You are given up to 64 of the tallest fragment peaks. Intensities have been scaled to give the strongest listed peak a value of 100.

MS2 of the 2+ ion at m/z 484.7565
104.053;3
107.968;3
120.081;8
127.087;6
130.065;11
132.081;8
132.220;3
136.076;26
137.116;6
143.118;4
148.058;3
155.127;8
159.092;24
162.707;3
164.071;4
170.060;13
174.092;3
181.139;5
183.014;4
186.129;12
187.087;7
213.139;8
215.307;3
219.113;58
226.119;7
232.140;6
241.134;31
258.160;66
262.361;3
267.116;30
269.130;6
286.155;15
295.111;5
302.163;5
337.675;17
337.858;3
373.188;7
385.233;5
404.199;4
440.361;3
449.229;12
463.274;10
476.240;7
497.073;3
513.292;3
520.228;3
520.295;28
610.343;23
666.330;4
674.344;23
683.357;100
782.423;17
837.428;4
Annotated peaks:
- y1 +R[Label:13C(6)], 181.139
- y5, 463.274
- y5^2+, 232.140
- y6 +G, 520.295
- y7 +Y, 683.357
- y8 +V, 782.423
- b2 +WV, 286.155
- y7-NH3, 666.330
- a2, 258.160
- p-NH3^2+, 476.240
- immonium Y, 136.076
- immonium W, 159.092
Peptide call: WVYGPGGAR[Label:13C(6)] (99%)
Modifications: a heavy SILAC label on R9; Calculated mass: 967.4971 Da; Error: +1.4 ppm; Intensity explained: 45%; Bond coverage: 5 of 8; Protein: Dynactin subunit 3 (DCTN3, O75935); Protein positions: 20-28; Species: Homo sapiens; Measured neutral mass: 967.498 Da; Stretches of unproven order: P5-A8

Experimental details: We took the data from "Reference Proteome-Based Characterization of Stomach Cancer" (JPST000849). The biological material was derived from Homo sapiens. Conditions of this sample: strain: MKN-45; material: cells; health: stomach cancer; fraction: fraction 7. Protease used: trypsin. Instrument: Q Exactive; fragmentation: HCD.